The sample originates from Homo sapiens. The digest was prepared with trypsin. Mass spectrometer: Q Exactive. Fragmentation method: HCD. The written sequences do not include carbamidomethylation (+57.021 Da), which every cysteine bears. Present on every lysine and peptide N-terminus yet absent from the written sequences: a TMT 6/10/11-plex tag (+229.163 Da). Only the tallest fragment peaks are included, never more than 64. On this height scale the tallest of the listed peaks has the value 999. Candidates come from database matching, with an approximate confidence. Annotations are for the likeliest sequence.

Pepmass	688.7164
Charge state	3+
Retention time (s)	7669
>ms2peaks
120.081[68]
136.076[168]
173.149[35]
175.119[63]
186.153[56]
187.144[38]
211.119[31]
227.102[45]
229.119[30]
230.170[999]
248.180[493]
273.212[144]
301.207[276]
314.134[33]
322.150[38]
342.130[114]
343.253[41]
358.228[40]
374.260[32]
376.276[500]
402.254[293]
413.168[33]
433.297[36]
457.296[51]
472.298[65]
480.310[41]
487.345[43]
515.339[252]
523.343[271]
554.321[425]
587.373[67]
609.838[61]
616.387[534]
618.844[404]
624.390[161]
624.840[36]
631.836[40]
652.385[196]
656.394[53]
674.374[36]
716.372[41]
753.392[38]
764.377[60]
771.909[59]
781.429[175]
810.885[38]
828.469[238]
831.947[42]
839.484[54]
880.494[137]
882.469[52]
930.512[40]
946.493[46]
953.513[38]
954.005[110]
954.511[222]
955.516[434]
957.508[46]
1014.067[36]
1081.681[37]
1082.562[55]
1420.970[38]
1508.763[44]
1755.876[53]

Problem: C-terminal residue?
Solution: Lysine, i.e. K.

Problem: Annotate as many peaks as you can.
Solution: 120.081: imm. F, 229.119: int. VE, 230.170: tag ion, 273.212: a1, 301.207: b1, 314.134: int. TPD, 342.130: int. PDE, 374.260: a2, 376.276: y1, 402.254: b2, 413.168: int. PDEA, 487.345: a3, 515.339: b3, 523.343: y2, 554.321: y7^2, 609.838: y8-H2O^2, 616.387: b4, 618.844: y8^2, 652.385: y3, 716.372: y10-NH3^2, 781.429: y4, 828.469: b6, 831.947: y12^2, 880.494: y5, 882.469: y13^2, 957.508: b7

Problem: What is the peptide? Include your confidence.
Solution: {"ATITPDEARVEEFK": 0.99}

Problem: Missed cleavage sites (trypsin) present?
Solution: 1 altogether: after R9.